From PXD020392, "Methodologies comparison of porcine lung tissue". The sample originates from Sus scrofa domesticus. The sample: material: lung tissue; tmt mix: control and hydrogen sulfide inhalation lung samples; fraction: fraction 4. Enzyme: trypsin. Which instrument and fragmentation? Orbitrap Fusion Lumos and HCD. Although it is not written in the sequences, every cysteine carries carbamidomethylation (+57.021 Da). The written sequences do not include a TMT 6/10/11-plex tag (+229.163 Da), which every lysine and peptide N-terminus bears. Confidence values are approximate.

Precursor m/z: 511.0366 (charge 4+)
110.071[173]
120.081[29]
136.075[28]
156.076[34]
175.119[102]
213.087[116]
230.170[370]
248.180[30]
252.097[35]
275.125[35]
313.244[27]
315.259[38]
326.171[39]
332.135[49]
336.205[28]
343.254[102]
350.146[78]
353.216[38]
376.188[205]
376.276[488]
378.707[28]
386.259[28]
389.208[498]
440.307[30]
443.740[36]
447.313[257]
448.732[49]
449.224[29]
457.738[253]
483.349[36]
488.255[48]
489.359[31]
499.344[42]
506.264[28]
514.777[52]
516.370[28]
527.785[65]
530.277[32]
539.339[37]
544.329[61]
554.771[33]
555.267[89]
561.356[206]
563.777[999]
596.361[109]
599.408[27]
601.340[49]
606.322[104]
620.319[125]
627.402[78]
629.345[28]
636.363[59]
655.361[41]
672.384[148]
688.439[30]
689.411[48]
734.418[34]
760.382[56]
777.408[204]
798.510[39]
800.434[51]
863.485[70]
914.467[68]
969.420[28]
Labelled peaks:
* 376.276 = y1 +K
* 447.313 = y2 +A
* 561.356 = y3 +N
* 689.411 = y4 +Q
* 777.408 = b4
* 389.208 = b4^2+
* 914.467 = b5 +H
* 457.738 = b5^2+
* 506.264 = b6^2+ +P
* 563.777 = b7^2+ +D
* 376.188 = b7^3+
* 620.319 = b8^2+ +L
* 544.329 = y3-NH3
* 672.384 = y4-NH3
* 760.382 = b4-NH3
* 448.732 = b5-H2O^2+
* 449.224 = b5-NH3^2+
* 554.771 = b7-H2O^2+
* 555.267 = b7-NH3^2+
* 213.087 = internal PD
* 326.171 = internal PDL
* 350.146 = internal DHP
* 110.071 = immonium H
* 120.081 = immonium F
* 230.170 = intact tag
Ranking:
  FREDHPDLIQNAK	very strong
Modified residues: only the fixed ones
Theoretical neutral mass: 2040.1158 Da
Intensity explained: 72%
Bonds covered: 9 of 12
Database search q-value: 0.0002
Residues whose order the peaks leave open: F1-D4